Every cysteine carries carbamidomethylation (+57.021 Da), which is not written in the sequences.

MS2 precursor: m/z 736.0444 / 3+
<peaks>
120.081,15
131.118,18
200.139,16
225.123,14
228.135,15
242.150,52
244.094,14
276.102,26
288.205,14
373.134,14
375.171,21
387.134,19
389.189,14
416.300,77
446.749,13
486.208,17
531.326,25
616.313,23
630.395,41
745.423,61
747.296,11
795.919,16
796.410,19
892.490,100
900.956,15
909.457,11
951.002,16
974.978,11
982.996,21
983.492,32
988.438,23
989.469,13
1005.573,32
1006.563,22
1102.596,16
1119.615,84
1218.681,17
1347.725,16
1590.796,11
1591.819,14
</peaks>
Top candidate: IQM(ox)QVDQEVNLFDVDLRK (prob. 0.99)
Modifications: oxidation on M3
Calculated mass: 2205.1100 Da
Error: +0.6 ppm
Share of listed intensity explained: 82%
Cleavages seen: 12 of 17
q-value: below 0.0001
Organism: Toxoplasma gondii
Residues the ladder does not order: I1-Q2, Q4-V5, D6-Q7, L16-K18
Marked peaks: y7 = 892.490 | y9 = 1119.615 | y3 = 416.300 | y6 = 745.423 | b2 = 242.150 | y5 = 630.395 | y16++ isotope = 983.492 | y8 = 1005.573 | int. QM(ox) = 276.102 | y4 = 531.326 | b8 = 988.438 | b5 = 616.313 | y16++ = 982.996 | int. M(ox)QV = 375.171 | y10 = 1218.681 | y11 = 1347.725 | y13++ = 795.919 | y9-NH3 = 1102.596 | y3-NH3++ = 200.139 | int. QV = 228.135 | y15-NH3++ = 900.956 | immonium F = 120.081 | b2-NH3 = 225.123 | int. DQ = 244.094 | b3 = 389.189 | int. DQE = 373.134 | y7++ = 446.749 | y13 = 1590.796

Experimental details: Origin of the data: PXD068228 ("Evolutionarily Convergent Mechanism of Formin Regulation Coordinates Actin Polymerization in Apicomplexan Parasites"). The origin of the sample is Toxoplasma gondii ME49. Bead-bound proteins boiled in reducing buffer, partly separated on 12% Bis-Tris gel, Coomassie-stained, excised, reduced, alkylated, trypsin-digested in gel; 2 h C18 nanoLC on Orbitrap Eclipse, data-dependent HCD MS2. Recorded for this sample: strain: ME49; extract: in-gel tryptic digest. For digestion, trypsin was used. Measurements were performed with Orbitrap Eclipse as the instrument.